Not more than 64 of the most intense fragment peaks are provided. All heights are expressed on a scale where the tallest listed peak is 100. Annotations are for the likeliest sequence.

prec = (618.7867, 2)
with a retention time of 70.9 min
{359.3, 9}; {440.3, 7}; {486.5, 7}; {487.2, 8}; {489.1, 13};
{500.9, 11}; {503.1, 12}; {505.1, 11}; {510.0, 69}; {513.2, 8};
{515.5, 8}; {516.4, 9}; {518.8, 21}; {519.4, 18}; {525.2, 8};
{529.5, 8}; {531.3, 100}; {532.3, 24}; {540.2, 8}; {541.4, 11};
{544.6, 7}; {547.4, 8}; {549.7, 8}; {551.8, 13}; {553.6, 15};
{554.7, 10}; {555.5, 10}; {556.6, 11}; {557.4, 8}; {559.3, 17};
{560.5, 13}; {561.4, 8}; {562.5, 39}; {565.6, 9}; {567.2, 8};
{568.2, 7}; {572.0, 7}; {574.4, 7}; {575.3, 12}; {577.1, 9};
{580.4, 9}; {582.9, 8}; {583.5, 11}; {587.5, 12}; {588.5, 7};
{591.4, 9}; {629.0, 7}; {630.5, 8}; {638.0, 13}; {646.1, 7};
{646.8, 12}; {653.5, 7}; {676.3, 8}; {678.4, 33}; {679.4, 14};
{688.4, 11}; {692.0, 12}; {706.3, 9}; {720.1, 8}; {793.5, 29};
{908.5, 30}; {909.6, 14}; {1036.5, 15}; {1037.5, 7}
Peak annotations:
y(4): 531.3
y(5) +F: 678.4
y(6) +D: 793.5
y(7) +D: 908.5
y(8) +Q: 1036.5
y(8)²⁺: 518.8
y(9)²⁺ +S: 562.5
b(5): 559.3
b(6) +F: 706.3
y(8)-H2O²⁺: 510.0
b(6)-H2O: 688.4
y(4) isotope: 532.3
y(5) isotope: 679.4
y(7) isotope: 909.6
y(8) isotope: 1037.5
Peptide call: ISQDDFPQMR [0.99]
Molecular formula: C52H81N15O18S
Monoisotopic mass: 1235.5605 Da
Precursor error: -1.3 ppm
Share of listed intensity explained: 48%
Bond coverage: 6 of 9
Precursor neutral mass: 1235.559 Da
Order not fixed by the main ion series: P7-R10

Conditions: The study's record names Triticum aestivum and [Pennisetum] glaucum subsp. monodii. Conditions of this sample: extract: total protein, SDS-PAGE pre-fractionated, in-gel tryptic digest. The proteins had been digested by trypsin. Fragmentation was carried out by CID, with LTQ Orbitrap Elite as the instrument. Fragment masses are of low resolution, good to about 0.5 m/z.